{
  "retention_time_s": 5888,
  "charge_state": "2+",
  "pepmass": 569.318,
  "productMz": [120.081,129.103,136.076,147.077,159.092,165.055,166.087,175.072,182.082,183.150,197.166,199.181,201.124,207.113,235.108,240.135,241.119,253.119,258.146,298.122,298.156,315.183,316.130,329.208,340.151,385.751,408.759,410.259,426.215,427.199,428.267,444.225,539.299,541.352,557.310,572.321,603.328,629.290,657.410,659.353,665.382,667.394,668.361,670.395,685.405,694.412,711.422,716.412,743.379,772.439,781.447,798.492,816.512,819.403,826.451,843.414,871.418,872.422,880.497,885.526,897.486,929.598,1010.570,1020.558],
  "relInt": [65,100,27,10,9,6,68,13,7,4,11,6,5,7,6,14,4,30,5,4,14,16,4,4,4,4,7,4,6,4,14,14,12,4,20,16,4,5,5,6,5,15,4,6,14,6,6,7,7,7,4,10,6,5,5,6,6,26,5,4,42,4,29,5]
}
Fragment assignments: 166.087 y1 +F, 253.119 y2 +S, 340.151 y3 +S, 694.412 y6 +KII, 880.497 y7 +W, 258.146 b2 +KE, 444.225 b3 +W, 572.321 b4 +K, 685.405 b5 +I, 798.492 b6 +I, 885.526 b7 +S, 235.108 y2-18, 240.135 b2-18, 241.119 b2-17, 426.215 b3-18, 427.199 b3-17, 667.394 b5-18, 657.410 a5, 428.267 internal-WKI, 541.352 internal-WKII, 557.310 internal-EWKI, 120.081 F immonium, 159.092 W immonium
Plausible peptides:
1. KEWKIISSF: 0.99
Theoretical neutral mass: 1136.6230 Da; Explained intensity: 43%; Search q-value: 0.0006; Protein: TPR and ankyrin repeat-containing protein 1 (TRANK1, O15050); Order taken from the database: K1-E2

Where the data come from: The sample under study is from Homo sapiens. Sample conditions: material: lung tumor tissue; clinical group: non-small cell lung carcinoma; extract: MHC class I immunoprecipitation (W6/32), eluted peptides. These peptides were analyzed without prior protease digestion. Recorded on orbitrap.